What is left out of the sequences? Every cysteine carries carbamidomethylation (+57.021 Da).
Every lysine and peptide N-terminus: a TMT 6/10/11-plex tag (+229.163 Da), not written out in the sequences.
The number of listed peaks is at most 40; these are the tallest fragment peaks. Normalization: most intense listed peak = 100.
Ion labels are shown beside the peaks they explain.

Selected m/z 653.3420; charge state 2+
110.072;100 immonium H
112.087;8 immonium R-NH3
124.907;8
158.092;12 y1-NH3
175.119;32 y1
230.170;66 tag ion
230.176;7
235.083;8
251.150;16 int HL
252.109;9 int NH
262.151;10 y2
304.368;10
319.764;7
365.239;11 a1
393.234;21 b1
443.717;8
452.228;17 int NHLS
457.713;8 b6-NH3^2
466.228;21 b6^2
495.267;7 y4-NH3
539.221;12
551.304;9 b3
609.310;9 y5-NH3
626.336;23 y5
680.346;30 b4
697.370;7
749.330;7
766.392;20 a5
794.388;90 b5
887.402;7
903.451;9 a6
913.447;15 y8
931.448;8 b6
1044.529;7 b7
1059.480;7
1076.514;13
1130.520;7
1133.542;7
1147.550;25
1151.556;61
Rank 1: YASENHLSR (near certain)
Mods: only the fixed ones
Calculated monoisotopic mass: 1304.6676 Da
Intensity explained: 73%
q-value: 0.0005
Taxon: Homo sapiens
Observed mass: 1304.669 Da
Order taken from the database: A2-S3

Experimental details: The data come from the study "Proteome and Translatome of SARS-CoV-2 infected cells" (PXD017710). The sample was sourced from Homo sapiens. Recorded for this sample: run type: fraction series; material: cells; fraction: 7. The enzyme used for digestion was trypsin. Fragmentation by HCD; spectra measured on Q Exactive HF.